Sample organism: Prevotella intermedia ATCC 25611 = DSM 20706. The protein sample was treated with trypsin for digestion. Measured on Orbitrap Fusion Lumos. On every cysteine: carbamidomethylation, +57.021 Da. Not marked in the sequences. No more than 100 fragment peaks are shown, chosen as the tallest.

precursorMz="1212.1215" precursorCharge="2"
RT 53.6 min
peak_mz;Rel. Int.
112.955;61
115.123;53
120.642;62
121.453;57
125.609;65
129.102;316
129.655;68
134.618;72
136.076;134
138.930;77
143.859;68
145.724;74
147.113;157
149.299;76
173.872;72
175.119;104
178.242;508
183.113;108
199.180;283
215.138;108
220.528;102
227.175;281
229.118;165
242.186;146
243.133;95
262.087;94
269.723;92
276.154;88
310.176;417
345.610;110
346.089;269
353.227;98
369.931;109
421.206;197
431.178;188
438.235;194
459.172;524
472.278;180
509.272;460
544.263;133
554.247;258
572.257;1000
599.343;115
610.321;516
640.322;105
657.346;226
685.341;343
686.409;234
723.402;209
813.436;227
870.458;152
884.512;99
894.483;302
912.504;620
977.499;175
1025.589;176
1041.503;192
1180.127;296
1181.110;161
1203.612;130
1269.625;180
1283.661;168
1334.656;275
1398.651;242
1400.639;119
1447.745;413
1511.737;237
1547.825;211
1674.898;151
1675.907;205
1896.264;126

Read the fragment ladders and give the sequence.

From precursor m/z 1212.1215 and charge 2+, the neutral mass comes to 2422.228 Da.

Starting from water plus a proton (19.018), the y series reads from the C-terminus:
y1 147.113: +128.095 = K
y2 310.176: +163.063 = Y
y3 438.235: +128.059 = Q
y4 509.272: +71.037 = A
y5 610.321: +101.049 = T
y6 723.402: +113.081 = L/I
y 1041.503: +318.101 = a gap that this step does not resolve
y 1269.625: +228.122 = maybe D + L/I, or E + V; order not shown
y 1398.651: +129.026 = E
y 1511.737: +113.086 = L/I
The gap from the last y ion to the whole peptide (MH+) is 911.50, which corresponds to a gap that this step does not resolve

b fragments, read from the N-terminus, starting with one proton (1.007):
b2 227.175: +226.168 = a mass that would fit L/I + L/I
b 572.257: +345.082 = a gap that this step does not resolve
b 685.341: +113.084 = L/I
b 813.436: +128.095 = K
b 912.504: +99.068 = V
b 1025.589: +113.085 = L/I

Partial sequence: [226.168 Da][345.082 Da]LKVLE[228.122 Da][318.101 Da]LTAQYK. Each L may be isoleucine.

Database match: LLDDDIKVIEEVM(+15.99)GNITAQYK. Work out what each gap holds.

LL accounts for the 226.168 gap (calc. 226.168).
DDD accounts for the 345.082 gap (calc. 345.081).
EV accounts for the 228.122 gap (calc. 228.111).
M(+15.99)GN accounts for the 318.101 gap (calc. 318.100).
The peptide's calculated mass is 2422.230 Da.

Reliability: 0.99
Identified fragments:
  129.10 y1-18
  136.08 immonium Y
  147.11 y1
  199.18 a2
  215.14 int IT
  227.18 b2
  229.12 int LD
  242.19 int IK
  243.13 int IE
  310.18 y2
  346.09 int DDD
  421.21 y3-17
  438.24 y3
  459.17 int LDDD
  509.27 y4
  544.26 a5
  554.25 b5-18
  572.26 b5
  610.32 y5
  657.35 a6
  685.34 b6
  723.40 y6
  813.44 b7
  884.51 a8
  912.50 b8
  977.50 y9-64
  1025.59 b9
  1041.50 y9
  1180.13 prec-64(2+)
  1203.61 prec-17(2+)
  1269.63 y11
  1334.66 y12-64
  1398.65 y12
  1447.75 y13-64
  1511.74 y13
  1674.90 y15-64
  1675.91 y15-64+i